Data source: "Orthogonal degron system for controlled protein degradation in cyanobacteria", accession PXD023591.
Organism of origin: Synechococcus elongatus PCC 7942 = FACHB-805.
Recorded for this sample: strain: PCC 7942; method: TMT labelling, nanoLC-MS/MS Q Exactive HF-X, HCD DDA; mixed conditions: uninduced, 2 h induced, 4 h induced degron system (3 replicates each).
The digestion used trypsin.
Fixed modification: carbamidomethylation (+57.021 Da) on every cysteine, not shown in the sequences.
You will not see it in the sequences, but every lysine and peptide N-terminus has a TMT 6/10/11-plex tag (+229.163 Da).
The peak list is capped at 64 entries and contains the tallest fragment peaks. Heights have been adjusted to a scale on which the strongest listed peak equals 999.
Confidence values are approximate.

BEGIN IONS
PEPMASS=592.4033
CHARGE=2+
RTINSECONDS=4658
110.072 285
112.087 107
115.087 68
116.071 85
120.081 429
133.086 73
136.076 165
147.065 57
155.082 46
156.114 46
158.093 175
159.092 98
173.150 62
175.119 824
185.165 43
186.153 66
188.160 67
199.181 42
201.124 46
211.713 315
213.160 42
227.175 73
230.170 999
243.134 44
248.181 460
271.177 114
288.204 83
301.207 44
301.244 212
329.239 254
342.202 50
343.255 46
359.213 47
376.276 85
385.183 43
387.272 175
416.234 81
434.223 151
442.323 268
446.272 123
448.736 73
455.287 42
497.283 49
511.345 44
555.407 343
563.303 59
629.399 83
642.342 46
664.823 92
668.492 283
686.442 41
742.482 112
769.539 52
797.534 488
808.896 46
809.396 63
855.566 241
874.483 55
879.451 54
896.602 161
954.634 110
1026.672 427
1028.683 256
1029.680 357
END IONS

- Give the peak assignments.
  230.170 → cleaved tag
175.119 → y1
797.534 → b5
555.407 → b3
668.492 → b4
442.323 → b2
329.239 → b1
855.566 → y7
301.244 → a1
158.093 → y1-NH3
387.272 → y3
896.602 → b6
271.177 → y2-NH3
742.482 → y6
112.087 → Imm-R-NH3
629.399 → y5
288.204 → y2
769.539 → a5
342.202 → internal IEV
455.287 → internal LIEV

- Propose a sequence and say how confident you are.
  VLLIEVIR (99%)